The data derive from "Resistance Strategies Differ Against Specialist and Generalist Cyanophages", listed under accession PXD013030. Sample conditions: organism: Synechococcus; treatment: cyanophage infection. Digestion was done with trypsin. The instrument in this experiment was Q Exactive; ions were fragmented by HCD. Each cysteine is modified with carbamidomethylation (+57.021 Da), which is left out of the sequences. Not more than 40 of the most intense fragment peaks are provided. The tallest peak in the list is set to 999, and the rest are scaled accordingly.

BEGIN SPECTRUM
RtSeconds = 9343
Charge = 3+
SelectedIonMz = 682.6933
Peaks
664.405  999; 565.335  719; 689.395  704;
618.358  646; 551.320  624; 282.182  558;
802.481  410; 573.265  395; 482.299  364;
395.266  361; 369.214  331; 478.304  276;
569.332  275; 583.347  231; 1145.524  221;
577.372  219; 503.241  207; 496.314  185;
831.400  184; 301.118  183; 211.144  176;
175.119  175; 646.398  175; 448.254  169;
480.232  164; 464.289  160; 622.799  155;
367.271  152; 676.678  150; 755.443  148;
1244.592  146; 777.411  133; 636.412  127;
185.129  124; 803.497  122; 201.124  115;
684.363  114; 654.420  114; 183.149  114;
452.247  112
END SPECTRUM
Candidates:
1. LERDPGYQADVIAGISSVR - 0.90
PTMs: none | Theoretical neutral mass: 2045.0542 Da | Precursor mass error: +1.9 ppm | Residues whose order the peaks leave open: L1-Y7, A9-D10, G14-I15, S16-V18
Interpreted peaks: y1 at 175.119, y4 at 448.254, b8++ at 480.232, b10++ at 573.265, y6 at 618.358, b11++ at 622.799, y7 at 689.395, y8 at 802.481, b7 at 831.400, b10 at 1145.524, b11 at 1244.592